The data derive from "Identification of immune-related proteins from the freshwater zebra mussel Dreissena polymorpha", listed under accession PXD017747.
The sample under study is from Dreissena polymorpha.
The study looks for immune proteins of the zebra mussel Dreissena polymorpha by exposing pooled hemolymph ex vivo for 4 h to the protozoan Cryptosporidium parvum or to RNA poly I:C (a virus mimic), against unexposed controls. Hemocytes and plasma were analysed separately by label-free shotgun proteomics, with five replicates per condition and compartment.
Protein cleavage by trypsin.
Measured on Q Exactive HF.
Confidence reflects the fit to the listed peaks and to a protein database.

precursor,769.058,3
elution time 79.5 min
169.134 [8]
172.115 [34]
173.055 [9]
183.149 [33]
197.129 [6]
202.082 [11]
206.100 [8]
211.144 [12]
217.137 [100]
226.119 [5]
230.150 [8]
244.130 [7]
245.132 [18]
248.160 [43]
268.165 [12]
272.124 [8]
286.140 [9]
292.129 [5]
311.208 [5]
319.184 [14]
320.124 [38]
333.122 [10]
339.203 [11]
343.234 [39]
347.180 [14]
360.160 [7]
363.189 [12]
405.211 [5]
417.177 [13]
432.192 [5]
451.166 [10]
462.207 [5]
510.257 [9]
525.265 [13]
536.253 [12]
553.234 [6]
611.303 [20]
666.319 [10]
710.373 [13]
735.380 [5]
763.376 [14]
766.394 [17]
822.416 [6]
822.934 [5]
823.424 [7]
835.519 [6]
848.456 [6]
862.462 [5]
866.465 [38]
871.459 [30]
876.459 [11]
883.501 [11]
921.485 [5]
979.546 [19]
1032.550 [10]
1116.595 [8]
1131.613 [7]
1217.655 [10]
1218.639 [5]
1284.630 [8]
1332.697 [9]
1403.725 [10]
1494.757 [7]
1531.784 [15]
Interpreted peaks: y2 +TK at 248.160; y3 +D at 363.189; y4 +F at 510.257; y5 +T at 611.303; y6 +V at 710.373; y8 +GV at 866.465; y9 +I at 979.546; y10 +H at 1116.595; y11 +T at 1217.655; y12 +D at 1332.697; y13 +A at 1403.725; y15 +GA at 1531.784; y15 2+ at 766.394; y16 2+ +I at 822.934; y17 2+ +P at 871.459; b2 +MI at 245.132; b3 +D at 360.160; b4 +G at 417.177; y2-H2O at 230.150; y6-NH3 2+ at 347.180; y8-H2O at 848.456; y17-H2O 2+ at 862.462; a2 at 217.137; precursor-NH3 3+ at 763.376; internal-DG at 173.055; internal-PI-CO at 183.149; internal-PI at 211.144; internal-PIG at 268.165; internal-IDG at 286.140; internal-DGF at 320.124; internal-PIGA at 339.203; internal-PIGAAD at 525.265
Ranked matches:
#1 MIDGFPIGAADTHIGVVTFDTK [99%]
Mods: none | Formula: C104H161N25O32S | Backbone bonds with an ion: 17 of 21 | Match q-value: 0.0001 | Protein: Uncharacterized protein (DPMN_176532, A0A9D4E9N2) | Location: 329-350 | Species: Dreissena polymorpha | Neutral mass: 2304.152 Da | Residues whose order the peaks leave open: M1-I2, G8-A9, G15-V16, T21-K22